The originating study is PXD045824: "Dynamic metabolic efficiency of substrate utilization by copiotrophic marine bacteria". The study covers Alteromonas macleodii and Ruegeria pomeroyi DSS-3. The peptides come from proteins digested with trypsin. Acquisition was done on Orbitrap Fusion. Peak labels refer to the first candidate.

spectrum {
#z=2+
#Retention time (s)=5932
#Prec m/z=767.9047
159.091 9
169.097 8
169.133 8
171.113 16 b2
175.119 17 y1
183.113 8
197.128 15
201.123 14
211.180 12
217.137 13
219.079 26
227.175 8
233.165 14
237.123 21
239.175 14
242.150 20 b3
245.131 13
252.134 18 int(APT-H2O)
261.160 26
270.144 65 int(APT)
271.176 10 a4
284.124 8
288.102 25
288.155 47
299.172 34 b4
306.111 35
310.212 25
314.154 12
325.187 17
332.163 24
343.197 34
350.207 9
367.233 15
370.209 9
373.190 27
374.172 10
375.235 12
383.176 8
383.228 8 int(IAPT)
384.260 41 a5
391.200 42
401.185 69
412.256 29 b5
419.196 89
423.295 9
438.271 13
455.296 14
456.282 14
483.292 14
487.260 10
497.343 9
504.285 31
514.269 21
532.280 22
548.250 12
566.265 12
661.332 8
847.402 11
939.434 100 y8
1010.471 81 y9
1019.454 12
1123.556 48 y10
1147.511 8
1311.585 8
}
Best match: GLAGLIAPTANSYMR
Match confidence: confident, 99%
Mass error: -1.6 ppm
Share of listed intensity explained: 34%
Backbone bonds with an ion: 7 of 14
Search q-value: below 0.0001
Observed mass: 1533.795 Da
Residues the ladder does not order: G1-L2, P8-M14
Looks chimeric with: VPADELLDHYQGDWNGDLSR, charge 3, m/z 767.36; its peaks: 197.128 is b2, 375.235 is y3, 847.402 is y7, 1019.454 is y9, 1147.511 is y10